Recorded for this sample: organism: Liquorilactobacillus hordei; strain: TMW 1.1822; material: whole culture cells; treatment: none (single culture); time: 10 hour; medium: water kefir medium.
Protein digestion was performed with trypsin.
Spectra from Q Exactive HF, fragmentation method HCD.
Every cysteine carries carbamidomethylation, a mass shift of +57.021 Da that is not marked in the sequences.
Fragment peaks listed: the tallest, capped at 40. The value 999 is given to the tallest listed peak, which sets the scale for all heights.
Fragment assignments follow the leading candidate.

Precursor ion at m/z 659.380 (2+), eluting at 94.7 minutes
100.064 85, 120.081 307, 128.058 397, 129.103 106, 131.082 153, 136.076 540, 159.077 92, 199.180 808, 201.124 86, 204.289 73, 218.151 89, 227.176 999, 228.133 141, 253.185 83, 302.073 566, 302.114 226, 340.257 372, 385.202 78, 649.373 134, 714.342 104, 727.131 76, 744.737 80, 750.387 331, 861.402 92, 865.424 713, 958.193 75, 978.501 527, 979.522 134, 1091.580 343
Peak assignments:
750.387 → y7
865.424 → y8 +D
978.501 → y9 +I
1091.580 → y10 +L
227.176 → b2 +LL
340.257 → b3 +L
199.180 → a2
120.081 → Imm-F
Candidates, best first:
1. LLLIDGNSVAFR - 90%
Modifications: none
Monoisotopic mass: 1316.7452 Da
Bond coverage: 4 of 11
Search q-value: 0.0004
Order not fixed by the main ion series: G6-R12